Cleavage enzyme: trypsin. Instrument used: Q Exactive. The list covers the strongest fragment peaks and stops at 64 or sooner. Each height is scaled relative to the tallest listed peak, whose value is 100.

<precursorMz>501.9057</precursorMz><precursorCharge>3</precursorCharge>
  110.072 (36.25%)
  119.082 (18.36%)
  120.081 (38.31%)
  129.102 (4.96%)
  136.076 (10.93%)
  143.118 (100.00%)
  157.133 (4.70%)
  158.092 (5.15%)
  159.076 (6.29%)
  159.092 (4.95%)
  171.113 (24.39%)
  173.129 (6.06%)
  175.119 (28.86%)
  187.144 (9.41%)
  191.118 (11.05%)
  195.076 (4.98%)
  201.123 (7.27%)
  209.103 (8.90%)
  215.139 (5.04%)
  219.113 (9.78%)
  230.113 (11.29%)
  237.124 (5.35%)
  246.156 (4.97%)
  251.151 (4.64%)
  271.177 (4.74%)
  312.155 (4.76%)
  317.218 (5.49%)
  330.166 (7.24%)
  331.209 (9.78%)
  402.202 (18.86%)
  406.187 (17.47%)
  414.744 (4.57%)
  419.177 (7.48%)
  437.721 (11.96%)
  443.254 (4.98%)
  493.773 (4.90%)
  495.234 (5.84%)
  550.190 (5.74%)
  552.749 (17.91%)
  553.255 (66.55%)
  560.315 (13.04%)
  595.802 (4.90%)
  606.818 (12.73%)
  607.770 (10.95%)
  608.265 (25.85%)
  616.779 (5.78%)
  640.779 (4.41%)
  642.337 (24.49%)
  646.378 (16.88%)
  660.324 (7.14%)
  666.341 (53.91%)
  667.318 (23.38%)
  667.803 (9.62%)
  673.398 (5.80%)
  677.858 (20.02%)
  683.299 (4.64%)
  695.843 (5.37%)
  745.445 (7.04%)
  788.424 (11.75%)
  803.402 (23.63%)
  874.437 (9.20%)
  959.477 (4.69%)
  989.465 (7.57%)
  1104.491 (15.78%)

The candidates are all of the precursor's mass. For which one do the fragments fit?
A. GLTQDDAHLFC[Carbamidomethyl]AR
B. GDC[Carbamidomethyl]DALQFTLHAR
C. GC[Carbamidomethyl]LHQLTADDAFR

Candidate A, GLTQDDAHLFC[Carbamidomethyl]AR. Compare the matched b and y ions: 15 for A, 3 for B and 1 for C.

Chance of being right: 99%
Ion assignments: 110.072 immonium H, 120.081 immonium F, 143.118 a2, 158.092 y1-NH3, 171.113 b2, 175.119 y1, 187.144 int LT-CO, 209.103 int AH, 215.139 int LT, 230.113 int TQ, 246.156 y2, 251.151 int HL, 402.202 y6++, 406.187 y3, 437.721 y7++, 495.234 y8++, 552.749 y9++, 553.255 y4, 607.770 y10-H2O++, 608.265 y10-NH3++, 616.779 y10++, 666.341 y5, 683.299 b7-H2O, 803.402 y6, 874.437 y7, 989.465 y8, 1104.491 y9